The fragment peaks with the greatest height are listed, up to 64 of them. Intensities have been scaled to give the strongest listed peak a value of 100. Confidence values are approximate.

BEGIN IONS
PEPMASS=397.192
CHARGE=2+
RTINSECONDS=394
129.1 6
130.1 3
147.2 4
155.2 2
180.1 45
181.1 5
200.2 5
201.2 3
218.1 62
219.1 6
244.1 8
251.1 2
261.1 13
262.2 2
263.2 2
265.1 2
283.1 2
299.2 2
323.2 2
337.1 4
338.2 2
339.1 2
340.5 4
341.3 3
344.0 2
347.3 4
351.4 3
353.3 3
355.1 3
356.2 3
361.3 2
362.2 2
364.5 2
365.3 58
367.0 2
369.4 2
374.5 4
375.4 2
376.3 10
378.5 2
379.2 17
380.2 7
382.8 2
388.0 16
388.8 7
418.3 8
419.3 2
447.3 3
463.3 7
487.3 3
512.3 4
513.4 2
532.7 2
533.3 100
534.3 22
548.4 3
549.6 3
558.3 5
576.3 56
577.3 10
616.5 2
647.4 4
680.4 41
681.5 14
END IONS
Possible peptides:
1. IM[Oxidation]DAEAK [very strong]
PTMs: oxidation on M2
Chemical formula: C32H56N8O13S
Calculated mass: 792.3688 Da
Intensity explained: 61%
Backbone bonds with an ion: 6 of 6
Observed mass: 792.369 Da
Stretches of unproven order: none
Fragment assignments: y1 +K (147.2), y2 +A (218.1), y3 +E (347.3), y4 +A (418.3), y5 +D (533.3), y6 +M[Oxidation] (680.4), b2 +IM[Oxidation] (261.1), b3 +D (376.3), b4 +A (447.3), b5 +E (576.3), b6 +A (647.4), y1-H2O (129.1), y2-H2O (200.2), b5-H2O (558.3), prec-H2O(2+) (388.0), y4 isotope (419.3), y5 isotope (534.3), b5 isotope (577.3), y6 isotope (681.5)

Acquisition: Conditions of this sample: run type: fraction series; organism: Methanosaeta and Candidatus Velamenicoccus archaeovorus (enrichment culture); material: cells; medium: methanogenic medium with limonene as carbon source; fraction: gel slice 01. The protein sample was treated with trypsin for digestion. The instrument in this experiment was LTQ Orbitrap Velos; ions were fragmented by CID. Fragment tolerance: 0.5 m/z.